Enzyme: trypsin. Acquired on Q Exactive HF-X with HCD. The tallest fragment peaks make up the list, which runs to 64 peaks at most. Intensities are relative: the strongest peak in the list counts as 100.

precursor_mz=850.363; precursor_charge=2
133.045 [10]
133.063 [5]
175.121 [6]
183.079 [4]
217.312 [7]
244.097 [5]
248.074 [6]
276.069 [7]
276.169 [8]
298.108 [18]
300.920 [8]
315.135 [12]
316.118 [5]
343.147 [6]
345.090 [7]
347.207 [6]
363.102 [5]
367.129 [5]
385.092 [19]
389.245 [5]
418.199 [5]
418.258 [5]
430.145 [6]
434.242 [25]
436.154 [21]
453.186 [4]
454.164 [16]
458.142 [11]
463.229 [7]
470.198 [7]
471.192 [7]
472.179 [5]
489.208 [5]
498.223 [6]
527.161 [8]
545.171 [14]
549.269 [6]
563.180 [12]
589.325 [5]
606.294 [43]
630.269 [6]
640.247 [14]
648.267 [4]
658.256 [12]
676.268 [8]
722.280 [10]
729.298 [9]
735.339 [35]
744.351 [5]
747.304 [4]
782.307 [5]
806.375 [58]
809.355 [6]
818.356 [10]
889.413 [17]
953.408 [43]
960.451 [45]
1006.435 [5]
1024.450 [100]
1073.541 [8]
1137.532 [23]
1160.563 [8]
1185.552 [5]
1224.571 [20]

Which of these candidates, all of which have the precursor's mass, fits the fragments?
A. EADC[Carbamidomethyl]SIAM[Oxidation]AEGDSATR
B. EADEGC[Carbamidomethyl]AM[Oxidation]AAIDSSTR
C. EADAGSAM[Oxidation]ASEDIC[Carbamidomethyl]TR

A, EADC[Carbamidomethyl]SIAM[Oxidation]AEGDSATR. Tally of matched b and y ions: 16 for A, 3 for B and 3 for C.

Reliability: 99%
Interpreted peaks: 133.045 (Imm-C(cam)), 175.121 (y1+), 183.079 (b2-H2O+), 248.074 (internal C[Carbamidomethyl]S), 276.069 (internal DC[Carbamidomethyl]), 276.169 (y2+), 298.108 (b3-H2O+), 316.118 (b3+), 345.090 (internal DC[Carbamidomethyl]S-H2O), 347.207 (y3+), 363.102 (internal DC[Carbamidomethyl]S), 434.242 (y4+), 458.142 (b4-H2O+), 545.171 (b5-H2O+), 549.269 (y5+), 563.180 (b5+), 606.294 (y6+), 658.256 (b6-H2O+), 676.268 (b6+), 729.298 (b7-H2O+), 735.339 (y7+), 747.304 (b7+), 806.375 (y8+), 818.356 (prec-CH4SO++), 889.413 (y9-CH4SO+), 953.408 (y9+), 960.451 (y10-CH4SO+), 1006.435 (y10-H2O+), 1024.450 (y10+), 1073.541 (y11-CH4SO+), 1137.532 (y11+), 1160.563 (y12-CH4SO+), 1224.571 (y12+)